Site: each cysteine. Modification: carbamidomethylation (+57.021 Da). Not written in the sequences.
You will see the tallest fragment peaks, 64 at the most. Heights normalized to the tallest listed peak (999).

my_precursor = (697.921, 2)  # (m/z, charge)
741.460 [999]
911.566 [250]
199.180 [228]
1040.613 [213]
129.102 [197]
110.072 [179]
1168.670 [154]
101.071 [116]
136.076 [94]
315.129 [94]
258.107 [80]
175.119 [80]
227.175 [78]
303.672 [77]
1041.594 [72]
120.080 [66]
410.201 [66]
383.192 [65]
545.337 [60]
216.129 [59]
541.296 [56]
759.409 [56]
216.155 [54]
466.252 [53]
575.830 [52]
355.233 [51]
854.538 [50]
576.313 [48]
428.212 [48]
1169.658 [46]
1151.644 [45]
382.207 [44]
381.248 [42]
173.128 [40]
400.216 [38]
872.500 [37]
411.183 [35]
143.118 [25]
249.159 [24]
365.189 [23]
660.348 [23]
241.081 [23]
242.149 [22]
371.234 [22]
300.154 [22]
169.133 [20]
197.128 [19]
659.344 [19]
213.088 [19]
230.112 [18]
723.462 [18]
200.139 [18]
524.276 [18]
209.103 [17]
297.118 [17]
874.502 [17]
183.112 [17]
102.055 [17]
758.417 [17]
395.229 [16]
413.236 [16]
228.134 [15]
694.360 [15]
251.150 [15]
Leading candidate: LIQEGIPVALVSR
Reliability: 99%
Next best: nothing close
Modifications: none
Formula: C63H111N17O18
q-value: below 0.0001
Source protein: asparaginase (IGS65_009295, A0AAX1K279)
Position in protein: 249-261
Labelled peaks: 101.07 (immonium Q) | 102.06 (immonium E) | 169.13 (internal PV-CO) | 175.12 (y1+) | 197.13 (internal PV) | 199.18 (a2+) | 227.18 (b2+) | 230.11 (internal QE-CO) | 242.15 (internal IQ) | 258.11 (internal QE) | 297.12 (internal QEG-H2O) | 300.15 (internal EGI) | 315.13 (internal QEG) | 355.23 (b3+) | 371.23 (y7++) | 381.25 (internal IPVA) | 428.21 (internal IQEG) | 524.28 (b5-NH3+) | 541.30 (b5+) | 545.34 (y5+) | 575.83 (y11-H2O++) | 741.46 (y7+) | 854.54 (y8+) | 911.57 (y9+) | 1040.61 (y10+) | 1151.64 (y11-NH3+) | 1168.67 (y11+)

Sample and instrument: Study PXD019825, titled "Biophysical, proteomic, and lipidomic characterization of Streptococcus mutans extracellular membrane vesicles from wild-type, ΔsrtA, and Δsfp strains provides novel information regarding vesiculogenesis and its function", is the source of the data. Sample from Streptococcus mutans serotype C. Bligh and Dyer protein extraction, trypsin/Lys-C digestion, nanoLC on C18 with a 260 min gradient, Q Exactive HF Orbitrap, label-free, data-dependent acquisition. Experimental condition: material: cytoplasmic membrane; medium: Terleckyj defined medium; genotype: wild type. The peptides result from digestion with trypsin. Note that the instrument was Q Exactive HF.